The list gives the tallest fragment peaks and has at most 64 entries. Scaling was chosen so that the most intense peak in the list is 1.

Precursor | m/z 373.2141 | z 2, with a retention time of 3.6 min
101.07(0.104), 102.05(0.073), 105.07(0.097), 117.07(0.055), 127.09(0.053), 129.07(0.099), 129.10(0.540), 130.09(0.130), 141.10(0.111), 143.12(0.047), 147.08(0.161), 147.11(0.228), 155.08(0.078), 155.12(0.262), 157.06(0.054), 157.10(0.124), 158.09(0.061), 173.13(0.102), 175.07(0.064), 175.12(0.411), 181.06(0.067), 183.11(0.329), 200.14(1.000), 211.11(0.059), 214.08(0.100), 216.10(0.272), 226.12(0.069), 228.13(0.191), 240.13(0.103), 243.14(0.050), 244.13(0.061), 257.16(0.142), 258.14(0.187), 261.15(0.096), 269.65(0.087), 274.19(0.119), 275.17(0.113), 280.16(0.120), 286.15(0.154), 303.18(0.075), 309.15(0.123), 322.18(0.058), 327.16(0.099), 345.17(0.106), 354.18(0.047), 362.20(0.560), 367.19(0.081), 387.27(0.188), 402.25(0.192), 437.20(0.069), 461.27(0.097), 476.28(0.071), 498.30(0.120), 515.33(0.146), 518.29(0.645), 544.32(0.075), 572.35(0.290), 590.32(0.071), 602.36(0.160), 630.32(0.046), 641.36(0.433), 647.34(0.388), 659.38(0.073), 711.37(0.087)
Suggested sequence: NLGVSQK, 99%
Mass error: +0.9 ppm; Explained intensity: 41%; Bonds covered: 5 of 6; Measured neutral mass: 744.414 Da; Order not shown by the fragments: N1-L2
Annotated peaks: 147.11 y1 | 275.17 y2 | 362.20 y3 | 461.27 y4 | 518.29 y5 | 228.13 b2 | 129.10 y1-H2O | 130.09 y1-NH3 | 258.14 y2-NH3 | 345.17 y3-NH3 | 211.11 b2-NH3 | 367.19 b4-NH3 | 200.14 a2 | 257.16 a3 | 226.12 int(GVS-H2O) | 244.13 int(GVS) | 101.07 immonium Q

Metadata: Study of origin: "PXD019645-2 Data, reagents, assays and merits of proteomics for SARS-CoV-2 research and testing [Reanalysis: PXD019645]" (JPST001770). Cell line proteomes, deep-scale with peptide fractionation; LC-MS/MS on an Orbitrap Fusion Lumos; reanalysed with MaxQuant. Digestion protease: trypsin. Instrument = Orbitrap Fusion Lumos.